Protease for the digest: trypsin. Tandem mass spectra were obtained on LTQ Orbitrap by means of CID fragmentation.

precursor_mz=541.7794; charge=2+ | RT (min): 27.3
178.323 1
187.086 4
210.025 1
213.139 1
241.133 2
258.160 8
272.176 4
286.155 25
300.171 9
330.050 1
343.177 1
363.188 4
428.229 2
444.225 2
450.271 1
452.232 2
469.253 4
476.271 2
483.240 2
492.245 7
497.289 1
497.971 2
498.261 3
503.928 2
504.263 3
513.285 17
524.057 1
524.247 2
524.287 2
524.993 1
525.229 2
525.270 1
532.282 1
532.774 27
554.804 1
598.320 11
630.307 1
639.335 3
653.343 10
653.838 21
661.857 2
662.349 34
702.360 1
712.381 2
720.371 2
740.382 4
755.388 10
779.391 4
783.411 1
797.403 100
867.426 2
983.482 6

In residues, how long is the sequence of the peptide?
It contains 9 residues.

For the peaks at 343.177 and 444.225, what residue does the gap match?
A residue mass of 101.048, that of threonine (T), matches the observed gap of 101.048.

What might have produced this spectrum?
- VWGTYLSEK | high, 99%

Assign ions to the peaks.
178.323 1 ?
187.086 4 ?
210.025 1 ?
213.139 1 ?
241.133 2 ?
258.160 8 a2+
272.176 4 ?
286.155 25 b2+
300.171 9 ?
330.050 1 ?
343.177 1 b3+
363.188 4 y3+
428.229 2 ?
444.225 2 b4+
450.271 1 ?
452.232 2 ?
469.253 4 ?
476.271 2 y4+
483.240 2 y8-H2O++
492.245 7 y8++
497.289 1 ?
497.971 2 ?
498.261 3 ?
503.928 2 ?
504.263 3 ?
513.285 17 ?
524.057 1 ?
524.247 2 ?
524.287 2 ?
524.993 1 ?
525.229 2 ?
525.270 1 ?
532.282 1 ?
532.774 27 p-H2O++
554.804 1 ?
598.320 11 ?
630.307 1 ?
639.335 3 y5+
653.343 10 ?
653.838 21 ?
661.857 2 ?
662.349 34 ?
702.360 1 b6-H2O+
712.381 2 ?
720.371 2 b6+
740.382 4 y6+
755.388 10 ?
779.391 4 y7-H2O+
783.411 1 ?
797.403 100 y7+
867.426 2 ?
983.482 6 y8+

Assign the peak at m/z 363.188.
m/z 363.188 is due to y3+, that is, the last 3 residues (SEK), charge 1+.

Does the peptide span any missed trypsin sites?
No, none.